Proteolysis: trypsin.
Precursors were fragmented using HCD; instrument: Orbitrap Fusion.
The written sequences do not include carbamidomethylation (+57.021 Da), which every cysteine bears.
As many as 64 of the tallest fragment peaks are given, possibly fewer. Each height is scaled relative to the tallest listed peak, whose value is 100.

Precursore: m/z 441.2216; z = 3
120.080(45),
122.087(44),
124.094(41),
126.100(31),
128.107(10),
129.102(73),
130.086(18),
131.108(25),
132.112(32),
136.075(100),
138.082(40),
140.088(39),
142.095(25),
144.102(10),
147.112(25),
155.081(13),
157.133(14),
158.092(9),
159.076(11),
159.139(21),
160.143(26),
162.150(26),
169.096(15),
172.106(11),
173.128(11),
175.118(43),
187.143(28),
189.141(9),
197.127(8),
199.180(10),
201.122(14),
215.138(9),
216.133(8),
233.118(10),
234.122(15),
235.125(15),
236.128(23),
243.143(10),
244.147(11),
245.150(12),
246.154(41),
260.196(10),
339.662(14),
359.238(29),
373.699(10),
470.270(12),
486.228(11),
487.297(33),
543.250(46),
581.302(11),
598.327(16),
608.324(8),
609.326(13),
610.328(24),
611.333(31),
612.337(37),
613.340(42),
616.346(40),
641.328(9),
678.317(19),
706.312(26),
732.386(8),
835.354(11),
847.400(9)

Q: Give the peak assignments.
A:
- 175.118: y1 +R
- 246.154: y2 +A
- 359.238: y3 +I
- 487.297: y4 +Q
- 486.228: b4
- 543.250: b5 +G
- 706.312: b6 +Y
- 835.354: b7 +E
- 158.092: y1-NH3
- 470.270: y4-NH3
- 598.327: y5-H2O
- 678.317: a6
- 136.075: Imm-Y

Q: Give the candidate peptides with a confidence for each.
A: AREEGYEQIAR (confidence 99%)

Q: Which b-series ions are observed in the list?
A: b4, b5, b6 and b7.

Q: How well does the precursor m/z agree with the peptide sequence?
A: Calculated m/z: 441.2214; error: +0.6 ppm.

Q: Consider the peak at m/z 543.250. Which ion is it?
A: m/z 543.250 corresponds to b5, i.e. the first 5 residues (AREEG), charge 1+.

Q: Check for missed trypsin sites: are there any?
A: Yes; the enzyme missed 1, after R2.